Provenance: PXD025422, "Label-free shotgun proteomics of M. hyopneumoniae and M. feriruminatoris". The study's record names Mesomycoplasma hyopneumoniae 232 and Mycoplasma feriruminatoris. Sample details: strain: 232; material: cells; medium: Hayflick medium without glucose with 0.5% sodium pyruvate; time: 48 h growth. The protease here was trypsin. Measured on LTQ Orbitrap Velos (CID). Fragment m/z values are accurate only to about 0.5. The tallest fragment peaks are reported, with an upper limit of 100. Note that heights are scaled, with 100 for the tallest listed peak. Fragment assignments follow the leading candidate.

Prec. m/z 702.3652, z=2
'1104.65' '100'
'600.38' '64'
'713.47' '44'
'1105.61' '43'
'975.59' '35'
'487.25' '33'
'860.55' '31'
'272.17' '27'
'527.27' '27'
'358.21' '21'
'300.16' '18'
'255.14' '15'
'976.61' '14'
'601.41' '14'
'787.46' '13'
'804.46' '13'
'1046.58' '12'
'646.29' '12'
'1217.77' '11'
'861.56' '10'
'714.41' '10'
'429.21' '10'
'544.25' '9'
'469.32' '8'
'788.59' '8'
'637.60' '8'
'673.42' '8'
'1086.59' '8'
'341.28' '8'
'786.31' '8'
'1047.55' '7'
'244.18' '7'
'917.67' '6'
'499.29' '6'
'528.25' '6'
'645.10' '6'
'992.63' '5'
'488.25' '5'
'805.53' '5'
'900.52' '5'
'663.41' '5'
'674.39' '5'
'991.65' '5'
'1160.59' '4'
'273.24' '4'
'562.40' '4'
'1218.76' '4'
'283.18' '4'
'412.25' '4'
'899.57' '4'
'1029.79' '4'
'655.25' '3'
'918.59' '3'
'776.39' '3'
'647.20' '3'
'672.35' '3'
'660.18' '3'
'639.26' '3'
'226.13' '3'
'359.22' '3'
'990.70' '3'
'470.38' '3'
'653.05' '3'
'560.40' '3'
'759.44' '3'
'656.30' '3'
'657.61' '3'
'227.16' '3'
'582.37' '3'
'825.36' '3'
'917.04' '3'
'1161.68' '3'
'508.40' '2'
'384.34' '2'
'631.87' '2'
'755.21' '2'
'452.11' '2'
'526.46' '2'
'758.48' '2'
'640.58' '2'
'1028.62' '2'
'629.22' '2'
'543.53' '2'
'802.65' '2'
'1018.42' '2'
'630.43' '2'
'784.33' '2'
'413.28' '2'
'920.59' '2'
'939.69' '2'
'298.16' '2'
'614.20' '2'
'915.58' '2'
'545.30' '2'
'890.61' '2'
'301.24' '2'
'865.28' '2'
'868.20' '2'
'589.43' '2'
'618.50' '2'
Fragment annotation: 244.18 = y2 +PK, 358.21 = y3 +N, 487.25 = y4 +E, 600.38 = y5 +L, 713.47 = y6 +L, 860.55 = y7 +F, 975.59 = y8 +D, 1104.65 = y9 +E, 1217.77 = y10 +L, 300.16 = b2 +WL, 429.21 = b3 +E, 544.25 = b4 +D, 804.46 = b6 +FL, 917.67 = b7 +L, 1046.58 = b8 +E, 1160.59 = b9 +N, 341.28 = y3-NH3, 469.32 = y4-H2O, 582.37 = y5-H2O, 1086.59 = y9-H2O, 527.27 = b4-NH3, 673.42 = b5-H2O, 787.46 = b6-NH3, 899.57 = b7-H2O, 1028.62 = b8-H2O, 272.17 = a2, 663.41 = a5, 359.22 = y3 iso1, 470.38 = y4-H2O iso1, 488.25 = y4 iso1, 528.25 = b4-NH3 iso1, 545.30 = b4 iso1, 601.41 = y5 iso1, 714.41 = y6 iso1, 788.59 = b6-NH3 iso1, 805.53 = b6 iso1, 861.56 = y7 iso1, 918.59 = b7 iso1, 976.61 = y8 iso1, 1047.55 = b8 iso1, 1105.61 = y9 iso1, 1161.68 = b9 iso1, 1218.76 = y10 iso1
Leading candidate: WLEDFLLENPK
ID confidence: very strong
Modifications: none
Mass error: +1.8 ppm
Backbone bonds with an ion: 9 of 10
Protein: Methionine--tRNA ligase (metG, Q600P5)
Protein positions: 180-190